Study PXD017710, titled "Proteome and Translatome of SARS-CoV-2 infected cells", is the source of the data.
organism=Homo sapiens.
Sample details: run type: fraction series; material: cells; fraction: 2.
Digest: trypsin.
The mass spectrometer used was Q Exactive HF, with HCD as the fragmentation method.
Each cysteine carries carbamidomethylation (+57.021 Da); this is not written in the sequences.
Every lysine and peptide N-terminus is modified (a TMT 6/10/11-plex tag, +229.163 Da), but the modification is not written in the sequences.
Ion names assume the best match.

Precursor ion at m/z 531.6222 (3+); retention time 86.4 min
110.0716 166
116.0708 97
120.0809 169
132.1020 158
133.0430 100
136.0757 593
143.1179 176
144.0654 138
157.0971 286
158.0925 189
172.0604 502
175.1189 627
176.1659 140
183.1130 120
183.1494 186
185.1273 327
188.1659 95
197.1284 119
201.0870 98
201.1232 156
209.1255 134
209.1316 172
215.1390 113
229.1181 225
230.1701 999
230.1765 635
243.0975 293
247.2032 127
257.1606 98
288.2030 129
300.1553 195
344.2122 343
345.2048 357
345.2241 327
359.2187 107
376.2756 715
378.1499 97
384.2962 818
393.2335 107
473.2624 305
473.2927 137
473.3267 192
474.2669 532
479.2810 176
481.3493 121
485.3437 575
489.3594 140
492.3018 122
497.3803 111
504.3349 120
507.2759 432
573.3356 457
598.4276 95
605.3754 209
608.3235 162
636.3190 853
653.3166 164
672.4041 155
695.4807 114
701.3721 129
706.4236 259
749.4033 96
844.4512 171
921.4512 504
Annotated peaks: 175.1189 y1 +R; 345.2241 y3 +AV; 474.2669 y4 +E; 573.3356 y5 +V; 672.4041 y6 +V; 844.4512 y8 +GD; 344.2122 b1 +N; 507.2759 b2 +Y; 636.3190 b3 +E; 749.4033 b4 +L; 921.4512 b6 +GD; 158.0925 y1-17; 257.1606 y2-17; 608.3235 a3; 300.1553 internal ELG; 136.0757 immonium Y; 230.1701 whole tag
Proposed peptide: NYELGDVVEAVR 0.99
PTMs: only the fixed ones
Chemical formula: C67[13C]4H114N17[15N]O23
Matched intensity: 40%
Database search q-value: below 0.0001
From protein: E3 ubiquitin-protein ligase RNF31 (RNF31, Q96EP0)
Measured neutral mass: 1591.845 Da